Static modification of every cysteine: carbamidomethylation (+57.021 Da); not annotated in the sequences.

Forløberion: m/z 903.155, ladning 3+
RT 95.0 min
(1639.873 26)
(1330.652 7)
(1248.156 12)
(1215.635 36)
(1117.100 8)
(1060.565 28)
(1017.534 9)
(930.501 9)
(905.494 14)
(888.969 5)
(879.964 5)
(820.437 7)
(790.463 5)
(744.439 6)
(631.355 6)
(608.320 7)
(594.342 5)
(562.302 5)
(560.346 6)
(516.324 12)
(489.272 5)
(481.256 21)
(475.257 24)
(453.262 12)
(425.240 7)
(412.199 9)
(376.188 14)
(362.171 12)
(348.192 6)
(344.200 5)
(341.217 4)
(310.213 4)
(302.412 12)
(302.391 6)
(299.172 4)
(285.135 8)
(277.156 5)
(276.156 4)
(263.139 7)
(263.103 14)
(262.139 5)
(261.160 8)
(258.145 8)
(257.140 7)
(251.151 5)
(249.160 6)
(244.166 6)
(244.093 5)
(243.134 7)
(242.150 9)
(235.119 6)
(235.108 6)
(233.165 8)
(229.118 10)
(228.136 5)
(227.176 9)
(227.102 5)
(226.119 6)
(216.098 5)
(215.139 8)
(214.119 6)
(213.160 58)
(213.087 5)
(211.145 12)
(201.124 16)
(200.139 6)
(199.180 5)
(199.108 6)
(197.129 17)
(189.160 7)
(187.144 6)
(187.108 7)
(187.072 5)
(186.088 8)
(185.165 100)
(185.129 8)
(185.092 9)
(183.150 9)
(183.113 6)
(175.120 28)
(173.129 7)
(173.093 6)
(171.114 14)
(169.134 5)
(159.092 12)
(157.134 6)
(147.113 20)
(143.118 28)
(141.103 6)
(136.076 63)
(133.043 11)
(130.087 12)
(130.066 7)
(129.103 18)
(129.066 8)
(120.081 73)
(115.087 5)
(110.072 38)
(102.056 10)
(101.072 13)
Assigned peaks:
175.12 y1+ +R
516.32 y3+ +VK(gg)
631.36 y4+ +D
744.44 y5+ +L
930.50 y7+ +GE
1017.53 y8+ +S
1215.64 y10+ +PT
608.32 y10++
1330.65 y11+ +D
1639.87 y14+ +PLV
820.44 y14++
888.97 y15++ +H
1060.57 y18++ +PVF
1117.10 y19++ +I
1248.16 y21++ +FD
213.16 b2+ +LV
475.26 b4+ +FD
879.96 y15-H2O++
185.17 a2+
169.13 internal-PV-CO
171.11 internal-PT-CO
183.15 internal-IP-CO
185.09 internal-DP-CO
187.07 internal-GE
197.13 internal-PV
199.11 internal-PT
201.12 internal-DI-CO
211.15 internal-IP
213.09 internal-DP
215.14 internal-EL-CO
229.12 internal-DI
235.11 internal-FD-CO
235.12 internal-HP
243.13 internal-EL
257.14 internal-FH-CO
263.10 internal-FD
285.14 internal-FH
310.21 internal-IPV
344.20 internal-PVF
362.17 internal-VFD
376.19 internal-FDI
425.24 internal-DIPV
481.26 internal-PVFH
102.06 imm E
110.07 imm H
120.08 imm F
Proposed peptides: {"LVFDIPVFHPLVDPTSGELDVK(gg)R": "99%"}
Chemical formula: C125H195N31O36; Backbone bonds with an ion: 13 of 22; Protein match: AKT-interacting protein (AKTIP, Q9H8T0); Species: Homo sapiens; Measured neutral mass: 2706.443 Da

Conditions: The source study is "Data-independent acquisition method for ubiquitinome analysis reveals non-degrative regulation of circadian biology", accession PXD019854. The sample material stems from Homo sapiens. The proteins had been digested by trypsin. Instrument: Q Exactive (fragmentation by HCD).